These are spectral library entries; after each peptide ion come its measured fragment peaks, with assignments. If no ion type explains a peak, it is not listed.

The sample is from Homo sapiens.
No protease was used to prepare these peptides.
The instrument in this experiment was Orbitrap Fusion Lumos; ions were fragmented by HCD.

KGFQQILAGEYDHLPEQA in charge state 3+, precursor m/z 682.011
> 110.071 218 immonium H
> 120.081 78 immonium F
> 129.066 61 AG internal
> 136.076 122 immonium Y
> 187.071 85 GE internal
> 199.108 41 PE-28 internal
> 200.103 306 y2-18
> 201.087 362 y2-17
> 218.114 162 y2
> 225.098 37 DH-28 internal
> 227.103 125 PE internal
> 240.098 64 EQ-18 internal
> 242.150 42 QI internal
> 251.151 42 HL internal
> 253.094 37 DH internal
> 258.108 65 EQ internal
> 295.158 137 b5^2
> 330.129 53 y3-17
> 333.193 36 b3
> 351.700 138 b6^2
> 355.161 122 PEQ internal
> 366.177 59 DHL internal
> 408.242 82 b7^2
> 416.157 97 YDH internal
> 427.182 125 y4-17
> 444.211 117 y4
> 461.251 92 b4
> 529.240 155 YDHL internal
> 572.283 117 b5-17
> 589.310 621 b5
> 674.399 103 a6
> 684.379 38 b6-18
> 685.367 99 b6-17
> 702.394 999 b6
> 735.361 38 b13-18^2
> 744.368 720 b13^2
> 787.485 47 a7
> 798.455 47 b7-17
> 800.910 451 b14^2
> 801.412 483 b14^2 iso1
> 815.478 511 b7
> 849.434 49 b15^2
> 849.937 67 b15^2 iso1
> 886.515 257 b8
> 913.958 476 b16^2
> 943.534 134 b9
> 972.441 67 y8
> 1072.580 153 b10
> 1140.493 79 y10-18
> 1141.485 120 y10-17
> 1158.510 93 y10
> 1212.523 50 y11-17
> 1229.543 69 y11
> 1235.653 48 b11
> 1350.667 354 b12
> 1487.725 65 b13
> 1600.816 61 b14
Confidence in the match: very strong

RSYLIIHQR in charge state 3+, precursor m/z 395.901
> 110.071 334 immonium H
> 112.087 43 immonium R-17
> 136.076 211 immonium Y
> 157.108 39 y1-18
> 158.093 40 y1-17
> 175.119 342 y1
> 220.622 283 y3^2
> 244.141 42 b2
> 251.151 79 IH internal
> 266.125 274 HQ internal
> 277.164 91 y4^2
> 286.151 124 y2-17
> 303.178 303 y2
> 379.209 160 a3
> 407.204 486 b3
> 423.209 118 y3-17
> 440.237 874 y3
> 492.293 471 a4
> 503.263 38 b4-17
> 520.288 999 b4
> 536.290 49 y4-17
> 553.321 672 y4
> 605.378 428 a5
> 616.347 32 b5-17
> 633.372 528 b5
> 666.406 156 y5
> 718.462 110 a6
> 746.457 117 b6
Confidence in the match: very strong

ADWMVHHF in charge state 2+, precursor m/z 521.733
> 110.071 207 immonium H
> 120.081 462 immonium F
> 159.077 190 a2
> 159.092 999 immonium W
> 166.086 337 y1
> 187.072 191 b2
> 285.135 56 y2-18
> 303.145 607 y2
> 368.174 125 MVH internal
> 373.151 252 b3
> 374.194 88 VHH internal
> 428.699 202 y6^2
> 440.204 349 y3
> 486.213 115 y7^2
> 505.238 72 MVHH internal
> 539.273 429 y4
> 554.254 57 WMVH internal
> 670.314 627 y5
> 856.393 322 y6
> 971.416 80 y7
Confidence in the match: very strong

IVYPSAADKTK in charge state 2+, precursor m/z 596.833
> 129.102 378 y1-18
> 136.076 290 immonium Y
> 143.081 66 AA internal
> 147.113 47 y1
> 157.097 41 PS-28 internal
> 159.076 63 SA internal
> 167.082 48 PS-18 internal
> 185.092 38 PS internal
> 185.165 385 a2
> 213.160 450 b2
> 233.129 40 YP-28 internal
> 244.129 35 DK internal
> 261.124 42 YP internal
> 376.223 58 b3
> 376.255 65 y3
> 400.216 91 y8-18^2
> 409.225 352 y8^2
> 442.193 45 PSAAD internal
> 490.756 501 y9^2
> 562.320 47 y5
> 570.290 39 PSAADK internal
> 633.357 57 y6
> 720.390 182 y7
> 799.433 77 y8-18
> 817.443 999 y8
> 962.493 57 y9-18
> 980.505 554 y9
> 1079.567 52 y10
Confidence in the match: very strong

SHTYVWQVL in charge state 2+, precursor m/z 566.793
> 110.071 65 immonium H
> 132.102 282 y1
> 136.076 232 immonium Y
> 159.092 327 immonium W
> 225.098 140 b2
> 231.170 341 y2
> 326.146 103 b3
> 387.682 249 b6^2
> 414.213 45 VWQ internal
> 471.198 85 b4-18
> 489.210 237 b4
> 560.282 145 a5
> 570.267 204 b5-18
> 588.277 999 b5
> 746.360 96 a6
> 756.346 142 b6-18
> 774.357 478 b6
> 874.416 39 a7
> 884.403 139 b7-18
> 902.410 617 b7
> 1001.484 77 b8
Confidence in the match: very strong